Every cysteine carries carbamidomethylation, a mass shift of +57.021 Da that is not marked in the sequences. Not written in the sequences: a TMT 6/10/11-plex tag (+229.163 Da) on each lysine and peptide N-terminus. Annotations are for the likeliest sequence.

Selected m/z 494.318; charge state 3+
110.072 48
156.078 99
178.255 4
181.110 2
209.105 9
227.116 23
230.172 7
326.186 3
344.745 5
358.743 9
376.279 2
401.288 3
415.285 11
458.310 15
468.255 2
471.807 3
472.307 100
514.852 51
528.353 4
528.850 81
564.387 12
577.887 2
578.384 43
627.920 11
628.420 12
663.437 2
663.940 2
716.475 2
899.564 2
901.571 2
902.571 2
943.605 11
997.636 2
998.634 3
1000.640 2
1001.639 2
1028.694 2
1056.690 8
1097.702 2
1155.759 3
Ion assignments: 156.078 [y1], 227.116 [y2], 326.186 [y3], 716.475 [b2], 358.743 [b2^2], 415.285 [b3^2], 943.605 [b4], 472.307 [b4^2], 1056.690 [b5], 528.850 [b5^2], 1155.759 [b6], 578.384 [b6^2], 627.920 [b7^2], 663.437 [b8^2], 209.105 [y2-H2O], 1028.694 [a5], 110.072 [imm. H], 230.172 [tag ion], 628.420 [b7^2 13C], 663.940 [b8^2 13C]
Peptide call: KELNLVVAH [0.99]
PTMs: only the fixed ones | Calculated monoisotopic mass: 1479.9179 Da | Share of listed intensity explained: 80% | Cleavages seen: 7 of 8 | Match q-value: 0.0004 | Organism: Desulfitobacterium hafniense | Order taken from the database: K1-E2

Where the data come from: Species of origin: Desulfitobacterium hafniense DCB-2. Proteolytic enzyme: trypsin. Acquisition: HCD on Orbitrap Fusion Lumos.